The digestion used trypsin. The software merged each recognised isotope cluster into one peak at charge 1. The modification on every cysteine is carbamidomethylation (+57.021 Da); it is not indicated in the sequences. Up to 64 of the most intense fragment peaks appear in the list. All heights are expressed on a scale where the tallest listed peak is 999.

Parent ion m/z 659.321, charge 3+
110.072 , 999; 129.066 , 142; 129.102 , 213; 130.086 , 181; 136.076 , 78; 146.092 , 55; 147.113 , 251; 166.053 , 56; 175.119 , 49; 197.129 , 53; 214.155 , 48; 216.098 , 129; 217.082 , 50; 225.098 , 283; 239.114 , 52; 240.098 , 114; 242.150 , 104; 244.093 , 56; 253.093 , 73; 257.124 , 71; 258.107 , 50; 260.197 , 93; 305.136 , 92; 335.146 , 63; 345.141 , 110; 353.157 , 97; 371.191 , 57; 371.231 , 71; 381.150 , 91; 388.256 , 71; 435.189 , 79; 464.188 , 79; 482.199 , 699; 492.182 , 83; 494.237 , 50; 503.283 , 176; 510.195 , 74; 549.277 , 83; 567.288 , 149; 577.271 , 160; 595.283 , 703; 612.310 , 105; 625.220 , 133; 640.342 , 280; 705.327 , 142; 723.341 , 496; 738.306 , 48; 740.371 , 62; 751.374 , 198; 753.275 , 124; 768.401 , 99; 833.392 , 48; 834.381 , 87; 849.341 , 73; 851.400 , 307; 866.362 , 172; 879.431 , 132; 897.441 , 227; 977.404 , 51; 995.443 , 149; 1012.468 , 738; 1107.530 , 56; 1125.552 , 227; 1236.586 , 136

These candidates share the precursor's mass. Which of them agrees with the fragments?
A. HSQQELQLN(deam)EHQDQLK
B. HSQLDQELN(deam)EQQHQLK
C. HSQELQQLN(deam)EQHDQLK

Final answer: C, HSQELQQLN(deam)EQHDQLK.

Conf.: 0.99
Marked peaks:
y1: 147.113
y2: 260.197
y3: 388.256
y4: 503.283
y5: 640.342
y6: 768.401
y7: 897.441
y8: 1012.468
y9: 1125.552
b2: 225.098
b3: 353.157
b4: 482.199
b5: 595.283
b6: 723.341
b7: 851.400
y1-H2O: 129.102
y1-NH3: 130.086
y3-NH3: 371.231
y6-NH3: 751.374
y7-H2O: 879.431
y8-NH3: 995.443
y10-NH3: 1236.586
b3-H2O: 335.146
b4-H2O: 464.188
b5-H2O: 577.271
b6-H2O: 705.327
b7-H2O: 833.392
b7-NH3: 834.381
a5: 567.288
internal-LQ-CO: 214.155
internal-SQ: 216.098
internal-QE-H2O: 240.098
internal-LQ: 242.150
internal-DQ: 244.093
internal-HD: 253.093
internal-QQ: 257.124
internal-QE: 258.107
internal-SQE: 345.141
internal-QEL: 371.191
internal-QHD: 381.150
internal-HDQL: 494.237
internal-N(deam)EQH: 510.195
imm(H): 110.072